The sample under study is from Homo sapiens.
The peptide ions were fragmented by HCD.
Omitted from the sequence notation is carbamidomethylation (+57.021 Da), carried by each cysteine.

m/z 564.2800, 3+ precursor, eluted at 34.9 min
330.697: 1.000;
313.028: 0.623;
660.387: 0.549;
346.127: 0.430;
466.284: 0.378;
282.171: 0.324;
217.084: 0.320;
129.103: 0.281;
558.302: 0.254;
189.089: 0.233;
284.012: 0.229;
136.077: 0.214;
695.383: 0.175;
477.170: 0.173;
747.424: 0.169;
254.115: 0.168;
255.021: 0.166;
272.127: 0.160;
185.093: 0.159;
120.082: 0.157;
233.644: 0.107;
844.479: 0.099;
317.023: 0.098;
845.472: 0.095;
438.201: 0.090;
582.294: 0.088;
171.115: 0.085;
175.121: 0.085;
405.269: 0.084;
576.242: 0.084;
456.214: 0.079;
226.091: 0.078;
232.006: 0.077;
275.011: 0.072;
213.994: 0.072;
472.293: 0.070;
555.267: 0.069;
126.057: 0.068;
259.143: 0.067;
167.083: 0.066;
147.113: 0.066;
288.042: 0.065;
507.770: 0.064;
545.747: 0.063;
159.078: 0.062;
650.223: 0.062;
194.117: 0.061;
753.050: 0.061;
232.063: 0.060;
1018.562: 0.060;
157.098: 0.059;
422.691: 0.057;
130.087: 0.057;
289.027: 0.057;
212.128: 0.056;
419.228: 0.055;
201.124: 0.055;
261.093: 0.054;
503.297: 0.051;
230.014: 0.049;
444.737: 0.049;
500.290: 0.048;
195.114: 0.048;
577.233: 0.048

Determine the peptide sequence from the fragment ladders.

The precursor's neutral mass is 1689.818 Da, given m/z 564.2800 and charge 3+.

y series, read from the C-terminus, beginning at water plus a proton (19.018):
y1 175.121: +156.103 = R
y 466.284: +291.163 = a gap consistent with K + Y
y 660.387: +194.103 = possibly P + P
y 747.424: +87.037 = S
y 844.479: +97.055 = P
Remaining mass between the last y ion and MH+: 846.35 = an open gap

b series read N-terminus first; origin at a proton (1.007):
b2 217.084: +216.077 = a gap consistent with D + T, or E + S
b3 346.127: +129.043 = E
b4 477.170: +131.043 = M
b5 576.242: +99.072 = V

b 576.242 plus y 844.479 differs from the neutral mass plus two protons by 271.11 = a gap consistent with D + R

These singly charged ions give only part of the sequence: <216.077>EMV<271.11>PS<194.103><291.163>R.

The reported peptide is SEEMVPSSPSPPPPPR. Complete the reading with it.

216.077 Da is SE, whose residues add up to 216.075.
271.11 Da is PSS, whose residues add up to 271.117.
194.103 Da is PP, whose residues add up to 194.106.
291.163 Da is PPP, whose residues add up to 291.158.
Whole peptide: calculated 1689.803 Da, measured 1689.818.

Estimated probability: 99%
Peak annotations:
  175.121 y1
  466.284 y4
  233.644 y4(2+)
  282.171 y5(2+)
  660.387 y6
  330.697 y6(2+)
  747.424 y7
  844.479 y8
  558.302 y11(2+)
  217.084 b2
  346.127 b3
  477.170 b4
  576.242 b5
  189.089 a2
  157.098 int PS-CO
  167.083 int PS-H2O
  185.093 int PS
  195.114 int PP
  254.115 int PSS-H2O
  261.093 int EM
  272.127 int PSS
  456.214 int PSSPS